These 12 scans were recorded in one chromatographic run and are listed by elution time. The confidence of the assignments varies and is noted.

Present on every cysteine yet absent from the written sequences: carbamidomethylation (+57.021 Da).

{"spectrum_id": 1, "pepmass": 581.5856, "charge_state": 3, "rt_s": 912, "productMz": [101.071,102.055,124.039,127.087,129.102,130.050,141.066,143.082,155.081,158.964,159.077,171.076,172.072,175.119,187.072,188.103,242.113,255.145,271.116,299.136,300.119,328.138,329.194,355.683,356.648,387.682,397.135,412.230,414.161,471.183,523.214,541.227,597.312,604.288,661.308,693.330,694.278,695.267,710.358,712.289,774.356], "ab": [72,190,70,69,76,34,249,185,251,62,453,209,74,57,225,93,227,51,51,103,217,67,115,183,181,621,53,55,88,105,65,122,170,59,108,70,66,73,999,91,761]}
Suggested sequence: GEP[Oxidation]GSPGENGAP[Oxidation]GQM[Oxidation]GPR, 0.25; alternatively GEPGSP[Oxidation]GENGAP[Oxidation]GQM[Oxidation]GPR, 0.10
Localization is not certain.
What each peak is (first sequence):
mz,ion
710.358,y7-CH4SO
774.356,y7
387.682,y7++
159.077,a2
155.081,internal PG
242.113,internal GSP
187.072,b2
300.119,b3
171.076,internal P[Oxidation]G
102.055,imm(E)
143.082,internal P[Oxidation]G-CO
355.683,y7-CH4SO++
597.312,y6-CH4SO
541.227,b6
329.194,y3
661.308,y6
299.136,internal P[Oxidation]GQ
172.072,internal NG
101.071,imm(Q)
127.087,internal PG-CO
523.214,b6-H2O
604.288,y5
175.119,y1
412.230,y4-CH4SO
255.145,y2-NH3

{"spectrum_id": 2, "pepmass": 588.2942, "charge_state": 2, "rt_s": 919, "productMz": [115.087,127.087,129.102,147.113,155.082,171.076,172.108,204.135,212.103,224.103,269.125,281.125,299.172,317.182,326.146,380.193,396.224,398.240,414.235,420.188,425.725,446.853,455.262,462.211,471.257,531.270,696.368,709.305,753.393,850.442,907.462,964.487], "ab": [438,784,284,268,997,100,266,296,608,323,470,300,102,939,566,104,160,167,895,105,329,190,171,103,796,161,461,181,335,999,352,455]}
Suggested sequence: GGPGGPGPQGPP[Oxidation]GK, 0.75
What each peak is:
mz,ion
850.442,y9
155.082,internal GP
317.182,y3
414.235,y4
471.257,y5
127.087,internal GP-CO
212.103,b3
326.146,b5
269.125,b4
696.368,y7
964.487,y11
907.462,y10
753.393,y8
425.725,y9++
204.135,y2
129.102,y1-H2O
147.113,y1
531.270,y12++
396.224,y4-H2O
380.193,internal PGPQ
462.211,b7-H2O
299.172,y3-H2O
171.076,internal P[Oxidation]G

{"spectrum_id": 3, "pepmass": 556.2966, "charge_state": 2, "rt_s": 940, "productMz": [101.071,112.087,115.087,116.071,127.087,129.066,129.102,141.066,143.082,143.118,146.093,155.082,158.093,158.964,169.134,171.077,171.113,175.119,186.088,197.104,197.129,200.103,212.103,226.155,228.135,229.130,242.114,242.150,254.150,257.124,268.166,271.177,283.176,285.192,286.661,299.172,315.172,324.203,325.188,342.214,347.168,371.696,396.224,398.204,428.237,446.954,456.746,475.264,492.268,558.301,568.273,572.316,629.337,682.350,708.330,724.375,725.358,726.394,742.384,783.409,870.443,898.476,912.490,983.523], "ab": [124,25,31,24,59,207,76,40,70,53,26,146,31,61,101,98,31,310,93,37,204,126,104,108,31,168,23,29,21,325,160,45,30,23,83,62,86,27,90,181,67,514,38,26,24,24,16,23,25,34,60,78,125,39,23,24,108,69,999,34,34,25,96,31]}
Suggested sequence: GAAGLP[Oxidation]GPKGDR, 0.45; alternatively GAAGIP[Oxidation]GPKGDR, 0.45
The I/L forms fit the peaks equally well.
What each peak is (first sequence):
mz,ion
742.384,y7
371.696,y7++
257.124,b4
175.119,y1
129.066,b2
229.130,a4
155.082,internal GP
200.103,b3
629.337,y6
101.071,a2
725.358,y7-NH3
226.155,internal PK
171.077,internal P[Oxidation]G
912.490,y9
315.172,y6++
572.316,y5
143.082,internal AA
347.168,y3
568.273,internal P[Oxidation]GPKGD
127.087,internal GP-CO
143.118,internal GL-CO
396.224,internal P[Oxidation]GPK
115.087,internal AA-CO
171.113,internal GL
158.093,y1-NH3
983.523,y10
283.176,internal GPK
242.150,internal AGL
398.204,internal PKGD
112.087,imm(R-NH3)
492.268,y10++
428.237,y8++
724.375,y7-H2O
475.264,y4
456.746,y9++

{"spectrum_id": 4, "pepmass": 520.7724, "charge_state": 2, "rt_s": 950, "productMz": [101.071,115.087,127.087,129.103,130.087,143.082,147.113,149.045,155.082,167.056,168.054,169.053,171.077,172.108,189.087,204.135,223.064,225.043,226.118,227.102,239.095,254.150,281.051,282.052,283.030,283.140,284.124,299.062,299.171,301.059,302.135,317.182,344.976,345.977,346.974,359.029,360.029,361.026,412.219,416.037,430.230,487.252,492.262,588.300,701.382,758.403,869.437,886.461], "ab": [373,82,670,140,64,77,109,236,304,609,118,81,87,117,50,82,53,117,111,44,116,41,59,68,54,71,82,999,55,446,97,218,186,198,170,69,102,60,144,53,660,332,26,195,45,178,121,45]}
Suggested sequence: GPQGLTGP[Oxidation]P[Oxidation]GK, 0.90
Matched intensity: 47%; From protein: Collagen alpha-2(XI) chain (COL11A2, P13942); Residues: 523-533; Species: Homo sapiens; Order not fixed by the main ion series: none
What each peak is:
mz,ion
127.087,a2
430.230,y4
101.071,imm(Q)
487.252,y5
155.082,b2
317.182,y3
588.300,y6
758.403,y8
412.219,y4-H2O
129.103,y1-H2O
869.437,y9-NH3
147.113,y1
284.124,internal GP[Oxidation]P[Oxidation]
204.135,y2
283.140,b3
130.087,y1-NH3
299.171,y3-H2O
701.382,y7
886.461,y9
492.262,y10++

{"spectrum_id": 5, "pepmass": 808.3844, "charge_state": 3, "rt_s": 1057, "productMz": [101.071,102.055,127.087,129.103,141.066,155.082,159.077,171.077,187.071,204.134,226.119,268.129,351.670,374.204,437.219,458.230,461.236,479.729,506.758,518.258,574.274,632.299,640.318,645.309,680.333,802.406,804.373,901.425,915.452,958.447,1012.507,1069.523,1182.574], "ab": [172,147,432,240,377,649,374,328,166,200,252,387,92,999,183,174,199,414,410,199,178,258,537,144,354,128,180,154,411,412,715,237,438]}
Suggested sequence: GEPGPQGHAGAQGPP[Oxidation]GPP[Oxidation]GINGSP[Oxidation]GGK, 0.40
What each peak is:
mz,ion
374.204,y4
1012.507,y11
155.082,internal PG
640.318,y14++
1182.574,y13
127.087,internal PG-CO
915.452,y10
506.758,y11++
268.129,internal GPP[Oxidation]
159.077,a2
171.077,internal P[Oxidation]G
632.299,y7
226.119,internal PQ
129.103,y1-H2O
1069.523,y12
204.134,y2
461.236,y5
518.258,y6
574.274,internal PGPQGH
458.230,y10++
101.071,imm(Q)
187.071,b2
102.055,imm(E)
802.406,y9

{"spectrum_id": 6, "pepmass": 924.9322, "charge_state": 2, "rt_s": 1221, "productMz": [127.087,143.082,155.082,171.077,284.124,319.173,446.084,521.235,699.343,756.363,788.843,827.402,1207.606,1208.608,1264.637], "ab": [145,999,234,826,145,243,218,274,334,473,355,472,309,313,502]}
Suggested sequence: GP[Oxidation]P[Oxidation]GPM[Oxidation]GPP[Oxidation]GLAGPPGESGR, 0.15; alternatively GP[Oxidation]P[Oxidation]GP[Oxidation]MGPP[Oxidation]GLAGPPGESGR, 0.10; alternatively GPP[Oxidation]GP[Oxidation]M[Oxidation]GPP[Oxidation]GLAGPPGESGR, 0.10
Localization is not certain.
What each peak is (first sequence):
mz,ion
143.082,a2
171.077,b2
1264.637,y14
756.363,y8
827.402,y9
699.343,y7
1208.608,y13 isotope
1207.606,y13
521.235,b6-CH4SO
319.173,y3
155.082,internal GP
284.124,b3
127.087,internal GP-CO

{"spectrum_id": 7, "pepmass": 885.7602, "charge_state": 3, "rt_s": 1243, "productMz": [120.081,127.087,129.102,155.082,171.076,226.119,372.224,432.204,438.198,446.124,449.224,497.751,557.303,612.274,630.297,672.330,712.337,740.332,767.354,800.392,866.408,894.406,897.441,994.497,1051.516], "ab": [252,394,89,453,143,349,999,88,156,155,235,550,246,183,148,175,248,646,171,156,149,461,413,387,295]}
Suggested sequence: GAPGDRGEPGPP[Oxidation]GPAGFAGPPGADGQPGAK, 0.35
What each peak is:
mz,ion
372.224,y4
740.332,b8
497.751,y11++
894.406,b10
155.082,internal PG
897.441,y10
127.087,internal PG-CO
994.497,y11
226.119,b3
1051.516,y12
120.081,imm(F)
712.337,a8
557.303,y6
449.224,y10++
612.274,internal PGDRGE
672.330,y7
767.354,b17++
438.198,internal PPGAD
800.392,y9
866.408,a10
171.076,internal P[Oxidation]G
129.102,y1-H2O

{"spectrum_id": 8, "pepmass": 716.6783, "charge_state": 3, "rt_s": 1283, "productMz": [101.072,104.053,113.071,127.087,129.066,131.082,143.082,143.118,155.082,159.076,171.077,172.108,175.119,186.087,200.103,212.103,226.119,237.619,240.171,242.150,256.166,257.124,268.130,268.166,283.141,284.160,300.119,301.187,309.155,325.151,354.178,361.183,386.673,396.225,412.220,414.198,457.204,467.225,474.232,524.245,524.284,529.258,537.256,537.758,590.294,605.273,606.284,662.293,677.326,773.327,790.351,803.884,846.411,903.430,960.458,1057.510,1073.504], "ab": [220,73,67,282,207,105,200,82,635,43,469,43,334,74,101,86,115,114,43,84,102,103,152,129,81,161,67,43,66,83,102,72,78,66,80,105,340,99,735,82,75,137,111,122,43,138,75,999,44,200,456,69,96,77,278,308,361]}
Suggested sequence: GAAGPP[Oxidation]GPPGAAGTP[Oxidation]GLQGMP[Oxidation]GER, 0.65
What each peak is:
mz,ion
662.293,y6
474.232,y4
155.082,internal GP
171.077,internal P[Oxidation]G
790.351,y7
1073.504,y10
457.204,y4-NH3
175.119,y1
1057.510,b14-H2O
127.087,internal GP-CO
960.458,y9
101.072,a2
129.066,b2
143.082,internal AA
773.327,y7-NH3
284.160,internal P[Oxidation]GL
268.130,internal GPP[Oxidation]
605.273,y5
537.758,y10++ isotope
226.119,internal AGP
237.619,y4++
537.256,y10++
131.082,internal GT-CO
257.124,b4
354.178,b5
200.103,b3
467.225,b6
846.411,b11
242.150,internal LQ
325.151,internal GPP[Oxidation]G
524.245,b7
412.220,internal P[Oxidation]GLQ
386.673,y7-H2O++
903.430,y8
186.087,internal QG
104.053,imm(M)
361.183,y3
803.884,y17-H2O++
300.119,internal P[Oxidation]GE
309.155,internal GPPG
159.076,internal GT
172.108,a3

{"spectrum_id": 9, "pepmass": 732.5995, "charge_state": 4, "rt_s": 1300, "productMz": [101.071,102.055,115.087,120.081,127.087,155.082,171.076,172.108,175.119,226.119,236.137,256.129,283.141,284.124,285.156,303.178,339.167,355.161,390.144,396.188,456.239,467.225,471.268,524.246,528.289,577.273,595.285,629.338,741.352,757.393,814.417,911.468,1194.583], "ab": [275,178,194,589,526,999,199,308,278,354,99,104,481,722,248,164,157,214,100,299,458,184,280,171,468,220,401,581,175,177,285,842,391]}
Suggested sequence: GPP[Oxidation]GAAGAP[Oxidation]GPQGFQGPAGEPGEPGQTGPAGAR, 0.30
What each peak is:
mz,ion
155.082,b2
911.468,y10
284.124,internal GEP
120.081,imm(F)
629.338,y7
127.087,a2
283.141,internal GPQ
528.289,y6
456.239,y10++
595.285,b8
1194.583,y13
226.119,internal PQ
396.188,b5
814.417,y9
471.268,y5
175.119,y1
101.071,imm(Q)
577.273,b8-H2O
355.161,internal PAGE
171.076,internal P[Oxidation]G
467.225,b6
102.055,imm(E)
757.393,y8
524.246,b7
303.178,y3
339.167,internal PP[Oxidation]GA
256.129,internal TGP
236.137,y5++

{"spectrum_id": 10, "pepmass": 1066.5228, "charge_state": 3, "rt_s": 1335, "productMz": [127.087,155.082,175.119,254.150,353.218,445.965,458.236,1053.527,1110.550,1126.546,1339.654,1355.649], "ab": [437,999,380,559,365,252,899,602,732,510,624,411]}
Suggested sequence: GPSGPP[Oxidation]GPDGNKGEP[Oxidation]GVVGAVGTAGPSGPSGLPGER, 0.30
What each peak is:
mz,ion
155.082,b2
458.236,y4
1110.550,y12
1339.654,y15
1053.527,y11
127.087,a2
175.119,y1

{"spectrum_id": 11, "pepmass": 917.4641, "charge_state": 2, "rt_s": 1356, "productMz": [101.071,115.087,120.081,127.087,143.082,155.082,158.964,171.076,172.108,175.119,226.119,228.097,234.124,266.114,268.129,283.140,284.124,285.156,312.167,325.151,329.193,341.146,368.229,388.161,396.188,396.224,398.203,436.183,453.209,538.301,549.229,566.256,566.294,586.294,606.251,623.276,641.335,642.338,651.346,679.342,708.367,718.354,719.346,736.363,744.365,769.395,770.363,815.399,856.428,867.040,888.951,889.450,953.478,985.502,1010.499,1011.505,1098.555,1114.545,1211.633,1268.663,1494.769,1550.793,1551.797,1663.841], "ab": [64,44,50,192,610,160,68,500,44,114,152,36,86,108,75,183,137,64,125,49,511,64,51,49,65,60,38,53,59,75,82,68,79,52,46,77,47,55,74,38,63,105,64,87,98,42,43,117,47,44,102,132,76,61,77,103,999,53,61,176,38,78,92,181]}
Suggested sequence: GP[Oxidation]P[Oxidation]GPQGLP[Oxidation]GLAGTAGEPGR, 0.75
What each peak is:
mz,ion
1098.555,y12
143.082,a2
329.193,y3
171.076,b2
127.087,internal GP-CO
283.140,internal GPQ
1663.841,y18
1268.663,y14
155.082,internal GP
226.119,internal PQ
284.124,b3
889.450,y19++ isotope
312.167,y3-NH3
815.399,y9
175.119,y1
266.114,b3-H2O
718.354,b8-H2O
888.951,y19++
744.365,y8
1551.797,y17 isotope
736.363,b8
549.229,b6-NH3
566.294,internal P[Oxidation]GPQGL
1550.793,y17
623.276,b7
268.129,internal P[Oxidation]GP
566.256,b6
396.188,internal P[Oxidation]GPQ
101.071,imm(Q)
341.146,b4
708.367,a8
985.502,y11
1211.633,y13
396.224,internal PQGL
453.209,internal P[Oxidation]GPQG
586.294,y6
606.251,b7-NH3

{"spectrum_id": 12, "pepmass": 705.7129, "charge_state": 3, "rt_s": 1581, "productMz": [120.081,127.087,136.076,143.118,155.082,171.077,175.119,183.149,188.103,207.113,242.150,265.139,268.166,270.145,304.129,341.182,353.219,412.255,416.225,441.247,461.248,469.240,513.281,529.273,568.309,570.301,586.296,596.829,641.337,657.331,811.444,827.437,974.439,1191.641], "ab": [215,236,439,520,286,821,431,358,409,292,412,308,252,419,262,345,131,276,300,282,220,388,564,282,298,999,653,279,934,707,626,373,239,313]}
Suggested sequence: GLP[Oxidation]GVAGAVGEP[Oxidation]GPLGIAGPP[Oxidation]GAR, 0.30; alternatively GLP[Oxidation]GVAGAVGEPGPLGIAGP[Oxidation]P[Oxidation]GAR, 0.05
Localization is not certain.
What each peak is (first sequence):
mz,ion
570.301,y6
641.337,y7
811.444,y9
513.281,y5
143.118,a2
175.119,y1
270.145,internal P[Oxidation]GV
242.150,internal GIA
469.240,internal P[Oxidation]GVAGA
341.182,b4
1191.641,y13
416.225,y4
568.309,b7
268.166,internal GPL

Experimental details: The sample was taken from Homo sapiens. Sample details: material: Achilles tendon; extract: fascicle (laser capture). Enzyme used for proteolysis: trypsin. Measured on Q Exactive.